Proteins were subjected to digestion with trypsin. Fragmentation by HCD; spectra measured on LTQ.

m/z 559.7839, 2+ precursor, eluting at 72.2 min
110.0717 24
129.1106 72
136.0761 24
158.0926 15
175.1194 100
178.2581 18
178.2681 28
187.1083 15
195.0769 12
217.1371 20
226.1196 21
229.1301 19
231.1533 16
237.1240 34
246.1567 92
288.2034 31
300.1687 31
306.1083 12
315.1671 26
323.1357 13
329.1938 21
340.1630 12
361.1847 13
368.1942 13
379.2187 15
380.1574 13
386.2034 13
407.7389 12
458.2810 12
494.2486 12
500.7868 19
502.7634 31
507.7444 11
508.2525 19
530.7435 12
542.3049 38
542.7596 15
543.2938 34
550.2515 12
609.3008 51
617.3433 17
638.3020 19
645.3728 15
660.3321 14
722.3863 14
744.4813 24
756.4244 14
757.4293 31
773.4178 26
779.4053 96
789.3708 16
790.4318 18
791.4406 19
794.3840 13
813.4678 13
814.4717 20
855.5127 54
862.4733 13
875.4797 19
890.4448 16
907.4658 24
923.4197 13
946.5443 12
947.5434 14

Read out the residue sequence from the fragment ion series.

Neutral precursor mass: 1117.553 Da, from m/z 559.7839 at charge 2+.

Beginning at water plus a proton (19.018), read the y ions from the C-terminus:
y1 175.1194: +156.1016 = R
y2 246.1567: +71.0373 = A
y3 361.1847: +115.0280 = D
y4 508.2525: +147.0678 = F
y5 609.3008: +101.0483 = T
y6 722.3863: +113.0855 = L/I
y7 779.4053: +57.0190 = G
y8 907.4658: +128.0605 = Q
Between the last y ion and the whole peptide (MH+): 211.09 = a gap, perhaps N + P

So far the sequence reads [gap 211.09]QGLTFDAR, with masses in place of the unread parts. Leu and Ile weigh the same, so both are written L.

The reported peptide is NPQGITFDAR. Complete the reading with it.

- NP: calculated 211.096, observed 211.09
Its calculated mass is 1117.552 Da, and the precursor gives 1117.553.

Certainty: 0.99
Peaks accounted for:
y1-NH3+: 158.0926
y1+: 175.1194
b2-NH3+: 195.0769
y2-NH3+: 229.1301
y2+: 246.1567
b3-NH3+: 323.1357
b3+: 340.1630
y3+: 361.1847
b4-NH3+: 380.1574
y9-NH3++: 494.2486
y9++: 502.7634
y4+: 508.2525
y5+: 609.3008
y6+: 722.3863
y7+: 779.4053
y8-NH3+: 890.4448
y8+: 907.4658